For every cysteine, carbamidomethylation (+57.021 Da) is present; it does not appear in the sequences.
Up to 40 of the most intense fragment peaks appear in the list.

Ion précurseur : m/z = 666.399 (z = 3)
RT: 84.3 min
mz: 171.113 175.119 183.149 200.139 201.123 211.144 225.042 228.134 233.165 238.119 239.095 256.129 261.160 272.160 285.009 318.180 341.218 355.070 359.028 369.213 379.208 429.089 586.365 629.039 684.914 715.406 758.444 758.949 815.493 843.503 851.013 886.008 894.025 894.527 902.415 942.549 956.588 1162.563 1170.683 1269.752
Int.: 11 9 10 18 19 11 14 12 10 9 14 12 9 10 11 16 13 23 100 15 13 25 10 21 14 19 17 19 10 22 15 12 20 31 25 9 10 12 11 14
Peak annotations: 175.119 -> y1 +R | 586.365 -> y5 | 715.406 -> y6 +E | 843.503 -> y7 +K | 956.588 -> y8 +L | 1170.683 -> y10 +DV | 1269.752 -> y11 +V | 684.914 -> y12^2 +V | 758.444 -> y13^2 +F | 894.025 -> y16^2 +SAL | 942.549 -> y17^2 +P | 211.144 -> b2 +LP | 369.213 -> b4 +SA | 183.149 -> a2 | 341.218 -> a4 | 238.119 -> internal PSA-H2O | 256.129 -> internal PSA | 272.160 -> internal SAL | 758.949 -> y13^2 iso1 | 894.527 -> y16^2 iso1
Top hit: LPSALFVVDVLKEQIAVR [secure, 99%]
PTMs: none
Cleavages seen: 12 of 17
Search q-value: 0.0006
Observed mass: 1996.175 Da
Stretches of unproven order: S3-A4, D9-V10, Q14-V17

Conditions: The protein sample was treated with trypsin for digestion. Mass spectrometer: Q Exactive HF.